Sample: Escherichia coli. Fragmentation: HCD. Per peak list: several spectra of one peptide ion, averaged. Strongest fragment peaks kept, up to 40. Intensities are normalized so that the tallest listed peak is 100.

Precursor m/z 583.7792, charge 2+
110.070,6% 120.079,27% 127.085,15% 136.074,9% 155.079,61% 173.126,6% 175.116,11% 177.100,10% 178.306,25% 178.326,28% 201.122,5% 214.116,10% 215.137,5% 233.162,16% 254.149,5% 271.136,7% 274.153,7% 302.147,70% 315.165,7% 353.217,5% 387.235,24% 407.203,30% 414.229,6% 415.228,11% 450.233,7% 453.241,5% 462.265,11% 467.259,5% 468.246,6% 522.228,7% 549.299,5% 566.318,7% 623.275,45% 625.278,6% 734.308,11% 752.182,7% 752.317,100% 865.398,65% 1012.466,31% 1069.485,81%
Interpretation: PGFIETDMTR (99%)
Elemental formula: C50H79N13O17S | Theoretical neutral mass: 1165.5438 Da | Backbone bonds with an ion: 8 of 9 | Protein match: 3-oxoacyl-[acyl-carrier-protein] reductase FabG (fabG, P0AEK2) | Species: Escherichia coli
Fragment ions:
120.079,imm(F)
127.085,a_2
155.079,b_2
175.116,y_1
274.153,a_3
302.147,b_3
387.235,a_4
407.203,y_3
415.228,b_4
522.228,y_4
623.275,y_5
734.308,y_6-H2O
752.317,y_6
865.398,y_7
1012.466,y_8
1069.485,y_9